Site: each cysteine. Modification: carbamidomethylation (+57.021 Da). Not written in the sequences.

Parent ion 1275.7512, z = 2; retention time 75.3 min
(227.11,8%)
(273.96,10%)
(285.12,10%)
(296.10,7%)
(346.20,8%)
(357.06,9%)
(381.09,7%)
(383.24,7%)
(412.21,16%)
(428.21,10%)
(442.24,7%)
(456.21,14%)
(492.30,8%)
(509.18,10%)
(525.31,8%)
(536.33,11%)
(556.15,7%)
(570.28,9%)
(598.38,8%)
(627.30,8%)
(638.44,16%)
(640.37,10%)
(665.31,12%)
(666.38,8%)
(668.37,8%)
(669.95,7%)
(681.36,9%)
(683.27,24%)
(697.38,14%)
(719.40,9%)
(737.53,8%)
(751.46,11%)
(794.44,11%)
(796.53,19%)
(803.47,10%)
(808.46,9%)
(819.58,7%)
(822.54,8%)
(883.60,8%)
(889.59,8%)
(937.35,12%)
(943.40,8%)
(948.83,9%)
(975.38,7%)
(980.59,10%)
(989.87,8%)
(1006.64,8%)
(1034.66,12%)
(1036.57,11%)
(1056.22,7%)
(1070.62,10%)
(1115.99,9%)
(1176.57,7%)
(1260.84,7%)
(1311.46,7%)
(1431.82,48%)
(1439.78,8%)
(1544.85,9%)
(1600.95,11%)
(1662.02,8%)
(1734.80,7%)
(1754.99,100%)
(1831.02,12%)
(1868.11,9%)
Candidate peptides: {"GIEGVQVIPLIPGAGEIIIADNIIK[Label:13C(6)15N(2)]": 0.90}
Modified residues: a heavy SILAC label on K25; Elemental formula: C111[13C]6H200N26[15N]2O34; Theoretical neutral mass: 2549.4924 Da; Mass error: -1.8 ppm; Backbone bonds with an ion: 9 of 24; Source protein: ATP-binding cassette sub-family D member 3 (ABCD3, P28288); Taxon: Homo sapiens; Precursor neutral mass: 2549.488 Da; Order taken from the database: G1-G4, Q6-V7, P9-L10, G13-I18, A20-K25
Identified fragments:
1754.99  y17
1431.82  y14
683.27  b7
796.53  b8
456.21  b5
665.31  b7-H2O
794.44  y7
428.21  a5
1544.85  y15
1868.11  y18
681.36  y6
357.06  b4
1006.64  b10
889.59  y8-H2O
668.37  y13²⁺
1260.84  y12-NH3
556.15  a6

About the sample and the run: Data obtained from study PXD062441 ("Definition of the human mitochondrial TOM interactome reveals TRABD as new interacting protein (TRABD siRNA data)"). Sampled organism(s): Homo sapiens. Digestion: trypsin. These are HCD spectra acquired on Orbitrap Ascend. Fragment m/z values are accurate only to about 0.5.